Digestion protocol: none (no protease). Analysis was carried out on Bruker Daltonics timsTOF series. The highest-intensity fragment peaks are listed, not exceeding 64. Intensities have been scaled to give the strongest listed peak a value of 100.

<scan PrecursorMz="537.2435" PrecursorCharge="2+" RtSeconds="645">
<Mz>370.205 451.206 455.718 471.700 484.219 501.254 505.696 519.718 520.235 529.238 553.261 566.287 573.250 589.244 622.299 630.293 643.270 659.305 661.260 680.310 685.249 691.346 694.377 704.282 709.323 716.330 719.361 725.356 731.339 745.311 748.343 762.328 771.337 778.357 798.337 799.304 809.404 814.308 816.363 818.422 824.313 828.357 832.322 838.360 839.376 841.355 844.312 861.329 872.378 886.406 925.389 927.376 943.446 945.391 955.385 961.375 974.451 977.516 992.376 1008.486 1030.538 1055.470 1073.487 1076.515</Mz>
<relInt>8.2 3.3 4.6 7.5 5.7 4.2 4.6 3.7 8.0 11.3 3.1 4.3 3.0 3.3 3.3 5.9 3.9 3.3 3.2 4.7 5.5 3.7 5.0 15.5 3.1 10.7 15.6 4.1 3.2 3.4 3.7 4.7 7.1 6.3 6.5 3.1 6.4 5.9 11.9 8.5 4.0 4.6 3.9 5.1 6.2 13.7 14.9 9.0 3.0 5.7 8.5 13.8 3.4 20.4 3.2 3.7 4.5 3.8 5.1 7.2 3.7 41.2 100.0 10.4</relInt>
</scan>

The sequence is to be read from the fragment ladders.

The 2+ precursor at m/z 537.2435 corresponds to a neutral mass of 1072.472 Da.

Here is the y series, read from the C-terminus and starting from water plus a proton (19.018):
y? 370.205: +351.187 = unidentified residues
y? 501.254: +131.049 = M
y? 630.293: +129.039 = E
y? 745.311: +115.018 = D
y? 816.363: +71.052 = A
y? 945.391: +129.028 = E
From the last y ion to the intact peptide (MH+): 128.09 = K

b series, N-terminal end first, starting from the mass of a proton (1.007):
b? 573.250: +572.243 = unidentified residues
b? 704.282: +131.032 = M
b? 841.355: +137.073 = H
From the last b ion to the whole peptide (MH+, less water): 214.11 = a mass that would fit D + V, or L/I + T

From these steps alone: KEADEMH<gap 214.11>.

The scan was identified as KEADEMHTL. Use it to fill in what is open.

214.11: TL, 214.132 by calculation
Peptide mass: 1072.486 Da (calculated).

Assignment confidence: confident
Fragment matches: 370.205: y3 | 501.254: y4 | 630.293: y5 | 745.311: y6 | 816.363: y7 | 945.391: y8 | 573.250: b5 | 704.282: b6 | 841.355: b7 | 471.700: b8²⁺ | 798.337: y7-H2O | 927.376: y8-H2O | 824.313: b7-NH3 | 925.389: b8-NH3 | 1073.487: precursor